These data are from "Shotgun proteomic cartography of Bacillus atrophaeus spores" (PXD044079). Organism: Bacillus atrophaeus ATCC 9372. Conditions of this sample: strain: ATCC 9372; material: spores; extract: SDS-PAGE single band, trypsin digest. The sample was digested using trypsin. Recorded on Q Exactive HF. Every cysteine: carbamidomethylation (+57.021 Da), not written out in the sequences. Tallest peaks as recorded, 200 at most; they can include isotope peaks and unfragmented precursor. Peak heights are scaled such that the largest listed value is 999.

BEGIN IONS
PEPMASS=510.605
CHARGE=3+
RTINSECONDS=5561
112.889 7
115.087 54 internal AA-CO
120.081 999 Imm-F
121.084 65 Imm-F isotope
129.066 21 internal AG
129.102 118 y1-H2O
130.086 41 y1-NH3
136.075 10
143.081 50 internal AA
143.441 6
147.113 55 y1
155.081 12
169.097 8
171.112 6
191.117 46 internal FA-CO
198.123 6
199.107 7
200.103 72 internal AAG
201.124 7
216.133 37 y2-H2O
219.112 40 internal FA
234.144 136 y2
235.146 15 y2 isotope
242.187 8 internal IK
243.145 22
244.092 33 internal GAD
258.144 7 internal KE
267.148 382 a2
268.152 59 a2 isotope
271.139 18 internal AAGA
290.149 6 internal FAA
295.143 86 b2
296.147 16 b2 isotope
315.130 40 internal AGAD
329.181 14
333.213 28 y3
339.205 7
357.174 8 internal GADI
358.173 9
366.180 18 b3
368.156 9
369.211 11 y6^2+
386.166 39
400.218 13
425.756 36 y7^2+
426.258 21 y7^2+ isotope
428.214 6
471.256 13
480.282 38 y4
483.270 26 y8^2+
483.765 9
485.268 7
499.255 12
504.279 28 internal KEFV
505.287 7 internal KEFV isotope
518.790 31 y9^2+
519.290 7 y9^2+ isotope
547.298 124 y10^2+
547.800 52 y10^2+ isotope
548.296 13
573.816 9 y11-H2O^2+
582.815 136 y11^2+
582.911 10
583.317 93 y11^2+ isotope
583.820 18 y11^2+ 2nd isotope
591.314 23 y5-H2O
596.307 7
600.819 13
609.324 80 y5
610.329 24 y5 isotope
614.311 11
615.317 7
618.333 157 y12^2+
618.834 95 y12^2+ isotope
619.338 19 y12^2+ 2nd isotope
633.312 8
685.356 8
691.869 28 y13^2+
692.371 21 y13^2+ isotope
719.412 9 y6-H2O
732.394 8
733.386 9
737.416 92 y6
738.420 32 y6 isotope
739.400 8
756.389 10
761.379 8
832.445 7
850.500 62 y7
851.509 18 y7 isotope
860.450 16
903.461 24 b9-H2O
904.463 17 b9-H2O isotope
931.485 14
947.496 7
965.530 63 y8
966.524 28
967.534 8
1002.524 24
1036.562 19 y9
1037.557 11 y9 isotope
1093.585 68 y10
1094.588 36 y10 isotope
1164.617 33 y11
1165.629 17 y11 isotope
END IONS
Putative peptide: FFAAGADIKEFVSK
Estimated confidence: 99%
PTMs: none
Elemental formula: C73H108N16O20
Monoisotopic mass: 1528.7926 Da
Bonds covered: 13 of 13
From protein: Enoyl-CoA hydratase (BATR1942_02825, A0ABN3ZBH4)
Position in protein: 59-72
Residues whose order the peaks leave open: none